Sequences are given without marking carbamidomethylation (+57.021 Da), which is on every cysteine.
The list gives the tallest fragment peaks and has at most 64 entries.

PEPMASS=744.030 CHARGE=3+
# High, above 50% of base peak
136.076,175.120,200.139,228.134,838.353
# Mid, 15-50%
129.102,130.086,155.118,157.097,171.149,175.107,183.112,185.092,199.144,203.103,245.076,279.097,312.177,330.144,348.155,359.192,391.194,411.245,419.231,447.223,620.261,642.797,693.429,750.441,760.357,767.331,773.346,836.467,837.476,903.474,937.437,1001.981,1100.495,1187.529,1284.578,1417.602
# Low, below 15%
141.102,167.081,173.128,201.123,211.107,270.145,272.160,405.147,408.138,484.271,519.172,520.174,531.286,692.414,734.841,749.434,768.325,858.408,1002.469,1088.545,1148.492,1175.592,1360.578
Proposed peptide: NLSTVAVKGPDCEVNDEVQR, probable
Elemental formula: C91H152N28O35S | Calculated mass: 2229.0696 Da | Protein match: DJ-1/PfpI domain-containing protein (TRIADDRAFT_28263, B3S2W2) | Residues: 95-114 | Neutral mass: 2229.068 Da | Stretches of unproven order: N1-L2, S3-V5, A6-V7, P10-D11, C12-V14, N15-D16, E17-Q19
Annotated peaks: y1 at 175.120, y4 at 531.286, y6 at 760.357, y9 at 1148.492, y11 at 1360.578, y12 at 1417.602, y13^2 at 773.346, y15^2 at 858.408, y18^2 at 1001.981, b2 at 228.134, b2-NH3 at 211.107, a2 at 200.139, TVA internal at 272.160, STVA internal at 359.192

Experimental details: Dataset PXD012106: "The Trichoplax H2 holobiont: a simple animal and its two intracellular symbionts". Sample: Trichoplax sp. H2. Sample details: material: whole animals. Enzymatic digestion was performed using trypsin. The fragmentation method was HCD, and the measurements were made on Q Exactive.